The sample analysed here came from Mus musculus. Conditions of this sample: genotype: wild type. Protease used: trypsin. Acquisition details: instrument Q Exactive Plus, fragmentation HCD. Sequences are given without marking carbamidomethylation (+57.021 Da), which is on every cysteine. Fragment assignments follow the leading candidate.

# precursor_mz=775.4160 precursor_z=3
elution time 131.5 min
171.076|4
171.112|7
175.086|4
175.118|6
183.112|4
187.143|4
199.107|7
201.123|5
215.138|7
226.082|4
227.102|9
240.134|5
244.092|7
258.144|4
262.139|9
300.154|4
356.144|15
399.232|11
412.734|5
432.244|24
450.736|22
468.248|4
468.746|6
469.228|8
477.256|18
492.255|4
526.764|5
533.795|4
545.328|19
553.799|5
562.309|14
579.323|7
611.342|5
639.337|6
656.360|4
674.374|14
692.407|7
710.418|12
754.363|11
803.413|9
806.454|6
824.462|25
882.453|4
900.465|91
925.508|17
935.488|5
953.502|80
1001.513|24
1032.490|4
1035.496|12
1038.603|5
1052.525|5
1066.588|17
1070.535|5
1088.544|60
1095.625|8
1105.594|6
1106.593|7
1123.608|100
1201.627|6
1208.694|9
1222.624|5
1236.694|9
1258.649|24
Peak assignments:
262.139  y2 +DK
432.244  y4 +GL
545.328  y5 +L
674.374  y6 +E
803.413  y7 +E
900.465  y8 +P
450.736  y8^2
1001.513  y9 +T
1088.544  y10 +S
1201.627  y11 +I
1258.649  y12 +G
399.232  b3 +ELR
710.418  b6 +PTL
824.462  b7 +N
412.734  b7^2
953.502  b8 +E
477.256  b8^2
1066.588  b9 +L
533.795  b9^2
1123.608  b10 +G
562.309  b10^2
1236.694  b11 +I
656.360  y6-H2O
882.453  y8-H2O
492.255  y9-H2O^2
1070.535  y10-H2O
240.134  b4-NH3^2
579.323  b5-H2O
692.407  b6-H2O
806.454  b7-H2O
935.488  b8-H2O
468.248  b8-H2O^2
468.746  b8-NH3^2
1105.594  b10-H2O
553.799  b10-NH3^2
215.138  a2
925.508  a8
1208.694  a11
171.112  LG internal
183.112  IS-H2O internal
199.107  PT internal
201.123  IS internal
226.082  NE-H2O internal
227.102  PE internal
244.092  NE internal
258.144  GIS internal
300.154  ELG internal
356.144  PEE internal
469.228  PEEL internal
639.337  PEELGL internal
1106.593  b10-H2O M+1
Top candidate: ELRPTLNELGISTPEELGLDK
Est. probability: 0.99
Mods: none
Elemental formula: C101H170N26O36
Theoretical neutral mass: 2323.2271 Da
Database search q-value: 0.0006
Source protein: Cytochrome c oxidase subunit 5A, mitochondrial (Cox5a, P12787)
Species: Mus musculus
Cleavage: one end was not made by the enzyme